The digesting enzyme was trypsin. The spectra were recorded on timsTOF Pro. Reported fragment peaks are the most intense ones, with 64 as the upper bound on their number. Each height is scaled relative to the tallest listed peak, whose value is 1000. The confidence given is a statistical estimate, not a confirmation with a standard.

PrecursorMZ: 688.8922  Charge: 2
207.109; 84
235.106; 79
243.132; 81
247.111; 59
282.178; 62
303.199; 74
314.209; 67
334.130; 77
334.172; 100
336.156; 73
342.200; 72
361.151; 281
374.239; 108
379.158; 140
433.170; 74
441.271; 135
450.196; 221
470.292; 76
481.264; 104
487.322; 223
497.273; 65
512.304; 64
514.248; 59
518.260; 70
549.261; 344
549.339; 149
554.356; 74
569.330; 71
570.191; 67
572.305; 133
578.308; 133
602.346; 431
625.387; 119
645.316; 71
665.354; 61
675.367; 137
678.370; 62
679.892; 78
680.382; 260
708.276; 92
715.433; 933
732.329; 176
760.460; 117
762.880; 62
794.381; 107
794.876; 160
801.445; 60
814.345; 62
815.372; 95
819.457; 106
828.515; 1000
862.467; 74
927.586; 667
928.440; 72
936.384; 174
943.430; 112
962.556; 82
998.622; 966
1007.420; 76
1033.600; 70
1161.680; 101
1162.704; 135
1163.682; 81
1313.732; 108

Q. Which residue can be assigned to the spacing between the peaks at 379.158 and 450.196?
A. For a gap of 71.038, the match is alanine (A), with residue mass 71.037.

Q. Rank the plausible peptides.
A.
- NTYAVLLDIINK (prob. 99%)

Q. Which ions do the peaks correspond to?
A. 235.106 YA internal | 334.172 YAV internal | 336.156 TYA internal | 342.200 LLD internal | 361.151 b3-H2O | 374.239 y3 | 379.158 b3 | 433.170 b4-NH3 | 441.271 VLLD internal | 450.196 b4 | 470.292 y4-NH3 | 487.322 y4 | 549.261 b5 | 602.346 y5 | 645.316 b6-NH3 | 679.892 parent-H2O²⁺ | 680.382 parent-NH3²⁺ | 715.433 y6 | 828.515 y7 | 927.586 y8 | 998.622 y9 | 1161.680 y10

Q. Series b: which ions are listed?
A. b3, b4 and b5.

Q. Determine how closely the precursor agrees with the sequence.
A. The calculated m/z equals 688.8928; accordingly, the error equals -0.9 ppm.

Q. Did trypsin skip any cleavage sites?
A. None present.

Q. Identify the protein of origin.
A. Proteasome activator complex subunit 1 (A0A8C7P1T0, Oncorhynchus mykiss), residues 236 to 247; it is shared, with other genes numbering 4.